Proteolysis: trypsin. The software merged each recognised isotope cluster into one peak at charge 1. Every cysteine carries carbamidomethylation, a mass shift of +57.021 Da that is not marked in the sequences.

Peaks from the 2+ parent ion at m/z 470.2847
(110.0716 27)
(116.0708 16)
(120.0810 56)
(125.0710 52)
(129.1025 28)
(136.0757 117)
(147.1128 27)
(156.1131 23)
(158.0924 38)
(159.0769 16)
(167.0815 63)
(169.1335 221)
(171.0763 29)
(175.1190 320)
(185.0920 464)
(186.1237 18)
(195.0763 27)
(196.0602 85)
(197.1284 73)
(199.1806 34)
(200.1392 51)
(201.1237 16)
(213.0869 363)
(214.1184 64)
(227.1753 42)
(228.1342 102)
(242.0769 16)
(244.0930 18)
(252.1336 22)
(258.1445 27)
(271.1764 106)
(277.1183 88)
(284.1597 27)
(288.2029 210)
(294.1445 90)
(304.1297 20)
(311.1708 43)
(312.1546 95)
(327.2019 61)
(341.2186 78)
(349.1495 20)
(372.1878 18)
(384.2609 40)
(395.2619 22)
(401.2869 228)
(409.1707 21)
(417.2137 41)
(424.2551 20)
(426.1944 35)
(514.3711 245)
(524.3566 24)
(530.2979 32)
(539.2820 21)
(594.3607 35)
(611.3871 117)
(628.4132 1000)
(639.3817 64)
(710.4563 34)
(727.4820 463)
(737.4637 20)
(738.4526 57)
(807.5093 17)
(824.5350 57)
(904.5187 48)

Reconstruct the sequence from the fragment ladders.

Charge 2+ and m/z 470.2847 put the neutral mass of the precursor at 938.555 Da.

In the y series, reading runs from the C-terminus and begins at water plus a proton (19.018):
y1 175.1190: +156.1012 = R
y2 288.2029: +113.0839 = L/I
y3 401.2869: +113.0840 = L/I
y4 514.3711: +113.0842 = L/I
y5 628.4132: +114.0421 = N
y6 727.4820: +99.0688 = V
y7 824.5350: +97.0530 = P
From the final y ion to the whole peptide (MH+): 115.03 = D

b series, read from the N-terminus, beginning at a proton (1.007):
b2 213.0869: +212.0796 = a gap, perhaps D + P
b3 312.1546: +99.0677 = V
b4 426.1944: +114.0398 = N
b5 539.2820: +113.0876 = L/I
Interval from the last b ion to the full peptide (MH+ less H2O): 382.27 = residues left unassigned

The match is the peptide DPVNLILR. Its calculated mass is 938.555 Da. Telling L from I takes more than these masses.

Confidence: almost certain
Fragment matches:
y1-NH3	158.0924
int PV-CO	169.1335
y1	175.1190
a2	185.0920
int VN-CO	186.1237
b2-H2O	195.0763
int PV	197.1284
int LI-CO	199.1806
int NL-CO	200.1392
b2	213.0869
int VN	214.1184
int LI	227.1753
int NL	228.1342
y2-NH3	271.1764
a3	284.1597
y2	288.2029
b3-H2O	294.1445
int PVN	311.1708
b3	312.1546
int VNL	327.2019
int NLI	341.2186
y3-NH3	384.2609
y3	401.2869
b4-NH3	409.1707
int PVNL	424.2551
b4	426.1944
y4	514.3711
b5	539.2820
y5-NH3	611.3871
y5	628.4132
y6-NH3	710.4563
y6	727.4820
y7-NH3	807.5093
y7	824.5350